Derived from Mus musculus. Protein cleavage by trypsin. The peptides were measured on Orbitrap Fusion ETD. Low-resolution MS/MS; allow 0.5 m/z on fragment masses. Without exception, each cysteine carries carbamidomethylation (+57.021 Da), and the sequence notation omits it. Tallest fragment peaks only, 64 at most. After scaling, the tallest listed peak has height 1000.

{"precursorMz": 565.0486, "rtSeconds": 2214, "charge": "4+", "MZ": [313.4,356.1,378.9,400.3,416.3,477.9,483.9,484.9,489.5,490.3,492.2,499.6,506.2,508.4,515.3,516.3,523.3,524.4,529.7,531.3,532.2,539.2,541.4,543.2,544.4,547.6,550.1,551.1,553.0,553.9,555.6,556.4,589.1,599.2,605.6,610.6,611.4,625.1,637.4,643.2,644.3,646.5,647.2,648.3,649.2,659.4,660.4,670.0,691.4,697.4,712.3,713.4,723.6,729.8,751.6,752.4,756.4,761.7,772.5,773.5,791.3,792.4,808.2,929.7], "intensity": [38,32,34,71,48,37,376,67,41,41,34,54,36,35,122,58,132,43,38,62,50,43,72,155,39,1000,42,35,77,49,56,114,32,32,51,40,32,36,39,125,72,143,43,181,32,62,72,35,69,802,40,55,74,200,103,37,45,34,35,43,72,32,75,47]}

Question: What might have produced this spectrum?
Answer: APFFRGDQEKDPLLQDKPR (prob. 0.99)

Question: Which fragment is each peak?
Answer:
- y(3)+, 400.3
- y(8)++ or y(12)-H2O+++, 483.9
- y(4)+, 515.3
- y(5)+, 643.2
- b(11)++, 646.5
- y(16)+++ or a(6)+, 648.3
- y(17)+++, 697.4
- y(18)+++, 729.8
- b(13)++, 751.6
- y(6)+, 756.4